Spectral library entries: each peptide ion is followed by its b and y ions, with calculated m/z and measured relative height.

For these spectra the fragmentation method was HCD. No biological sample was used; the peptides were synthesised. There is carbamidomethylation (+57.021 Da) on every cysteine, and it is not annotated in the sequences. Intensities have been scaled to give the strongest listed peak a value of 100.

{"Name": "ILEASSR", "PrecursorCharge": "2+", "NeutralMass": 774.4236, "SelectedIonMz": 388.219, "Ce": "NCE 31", "mz": [175.1190,227.1754,262.1510,331.6770,349.1830,356.2180,420.2201,549.2627,662.3468], "I": [8,14,3,1,8,1,36,100,40], "assignment": ["y1+","b2+","y2+","y6++","y3+","b3+","y4+","y5+","y6+"]}

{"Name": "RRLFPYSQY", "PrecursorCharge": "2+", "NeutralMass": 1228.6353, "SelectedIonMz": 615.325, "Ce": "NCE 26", "mz": [182.0812,310.1397,313.2095,397.1718,417.2427,426.2935,460.7587,524.7880,573.3620,657.2878,804.3563,833.4781,920.5101,1073.5415], "I": [44,13,8,12,18,9,21,100,22,38,12,5,4,5], "assignment": ["y1+","y2+","b2+","y3+","b6++","b3+","b7++","b8++","b4+","y5+","y6+","b6+","b7+","y8+"]}

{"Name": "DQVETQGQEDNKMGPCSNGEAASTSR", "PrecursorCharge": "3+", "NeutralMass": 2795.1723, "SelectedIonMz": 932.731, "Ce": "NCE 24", "mz": [175.1190,244.0928,343.1612,363.1987,450.2307,472.2038,521.2678,573.2515,592.3049,618.7673,647.2780,686.8024,701.3101,712.7983,721.3475,752.3226,758.3315,776.8458,778.3690,780.8334,833.8672,886.3901,891.3807,892.4119,909.3751,952.8911,955.9020,979.4439,1009.9125,1015.4327,1019.9313,1038.4233,1048.4420,1102.9446,1112.4713,1130.4596,1138.4631,1139.4746,1162.9951,1173.9817,1227.5165,1236.5273,1244.5026,1268.0216,1277.0507,1293.5488,1372.5975,1424.5892,1503.6381,1560.6594,1666.7272], "I": [2,100,45,3,10,27,9,14,14,27,24,2,9,8,4,2,6,9,17,2,16,5,16,16,2,1,26,14,2,5,10,1,83,2,27,3,1,4,60,1,54,12,1,2,27,15,1,5,6,6,2], "assignment": ["y1+","b2+","b3+","y3+","y4+","b4+","y5+","b5+","y6+","y12++","y13++","b12++","b6+","y14++","y7+","b13++","b7+","y15++","y8+","b14++","y16++","b8+","y17++","y9+","b16++","b17++","y18++","y10+","b18++","b9+","y19++","b19++","y20++","b20++","y21++","b10+","b21++","y11+","y22++","b22++","y23++","y12+","b11+","b24++","y24++","y13+","b12+","y14+","b13+","b14+","y16+"]}

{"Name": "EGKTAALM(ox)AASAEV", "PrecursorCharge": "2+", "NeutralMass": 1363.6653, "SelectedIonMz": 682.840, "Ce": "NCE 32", "mz": [118.0863,187.0713,247.1288,315.1663,318.1660,336.1898,405.1980,409.7075,416.2140,445.2260,476.2351,480.7446,487.2511,524.2606,547.2722,558.2882,559.7792,624.3005,671.3723,694.3076,818.4077,889.4448,960.4819,1047.5139,1118.5510,1247.5936], "I": [31,2,47,10,15,2,13,94,12,100,5,36,28,24,5,29,8,6,39,5,27,24,25,15,15,8], "assignment": ["y1+","b2+","y2+","b3+","y3+","b7++","y4+","b8++","b4+","b9++","y5+","b10++","b5+","b11++","y6+","b6+","b12++","b13++","b7+","y7+","b8+","b9+","b10+","b11+","b12+","b13+"]}

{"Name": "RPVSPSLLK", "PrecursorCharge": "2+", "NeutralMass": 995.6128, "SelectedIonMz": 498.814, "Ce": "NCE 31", "mz": [147.1128,260.1969,269.1608,312.6768,369.2189,373.2809,440.2616,624.3464,737.4304,840.5189,850.5145], "I": [86,34,3,4,6,3,3,32,100,11,65], "assignment": ["y1+","y2+","b5++","b6++","b7++","y3+","b4+","b6+","b7+","y8+","b8+"]}

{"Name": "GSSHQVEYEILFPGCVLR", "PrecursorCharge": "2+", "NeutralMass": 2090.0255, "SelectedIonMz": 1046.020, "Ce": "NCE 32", "mz": [369.1517,497.2103,596.2787,701.3763,725.3213,848.4447,961.5288,1074.6128,1203.6554,1366.7188,1495.7614,1594.8298], "I": [34,59,33,100,32,64,45,32,41,56,49,48], "assignment": ["b4+","b5+","b6+","y6+","b7+","y7+","y8+","y9+","y10+","y11+","y12+","y13+"]}